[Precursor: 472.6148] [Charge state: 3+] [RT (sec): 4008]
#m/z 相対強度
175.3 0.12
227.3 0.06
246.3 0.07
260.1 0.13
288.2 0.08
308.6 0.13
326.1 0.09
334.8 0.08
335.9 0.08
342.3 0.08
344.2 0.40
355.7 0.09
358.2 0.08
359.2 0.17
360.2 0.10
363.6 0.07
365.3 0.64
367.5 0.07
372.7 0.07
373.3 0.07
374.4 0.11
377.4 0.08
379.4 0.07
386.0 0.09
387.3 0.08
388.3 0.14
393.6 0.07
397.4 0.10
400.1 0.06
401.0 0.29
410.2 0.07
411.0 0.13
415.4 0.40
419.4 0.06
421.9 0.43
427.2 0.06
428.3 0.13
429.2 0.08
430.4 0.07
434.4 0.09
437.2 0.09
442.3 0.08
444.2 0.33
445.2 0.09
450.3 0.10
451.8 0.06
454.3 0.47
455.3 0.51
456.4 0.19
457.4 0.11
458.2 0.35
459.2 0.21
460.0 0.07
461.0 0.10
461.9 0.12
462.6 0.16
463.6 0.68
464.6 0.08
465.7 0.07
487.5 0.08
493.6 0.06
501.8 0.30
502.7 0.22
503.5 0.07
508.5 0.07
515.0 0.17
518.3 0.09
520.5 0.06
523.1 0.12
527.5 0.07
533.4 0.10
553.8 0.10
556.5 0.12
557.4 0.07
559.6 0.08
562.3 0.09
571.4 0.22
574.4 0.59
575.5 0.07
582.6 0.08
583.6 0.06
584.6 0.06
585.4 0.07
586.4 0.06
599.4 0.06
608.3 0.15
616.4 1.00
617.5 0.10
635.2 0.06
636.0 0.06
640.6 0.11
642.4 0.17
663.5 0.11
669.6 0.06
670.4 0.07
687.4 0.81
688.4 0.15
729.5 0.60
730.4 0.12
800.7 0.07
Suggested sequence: FVQQLLLDAIQK (confidence 99%)
PTMs: none; Chemical formula: C66H110N16O18; Calculated mass: 1414.8184 Da; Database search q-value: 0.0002; Protein's organism: Acidithiobacillus caldus; Neutral mass: 1414.823 Da
Annotated peaks: {"388.3": "y3", "574.4": "y5", "687.4": "y6", "344.2": "y6++", "401.0": "y7++", "585.4": "y10++", "616.4": "b5", "729.5": "b6", "365.3": "b6++", "421.9": "b7++", "515.0": "b9++", "571.4": "b10++", "442.3": "y4-NH3", "358.2": "b3-NH3", "599.4": "b5-NH3", "575.5": "y5 M+1", "617.5": "b5 M+1", "688.4": "y6 M+1", "730.4": "b6 M+1"}

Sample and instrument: organism=Acidithiobacillus caldus. Reference proteome of the acidophilic sulfur-oxidising bacterium Acidithiobacillus caldus grown axenically in continuous culture, part of a biomining project studying planktonic and biofilm cells of single and mixed acidophile cultures on chalcopyrite. Peptides were generated by digestion with trypsin. MS instrument: LTQ Orbitrap Elite | fragmentation: CID. Expect fragment mass errors of up to 0.5 m/z.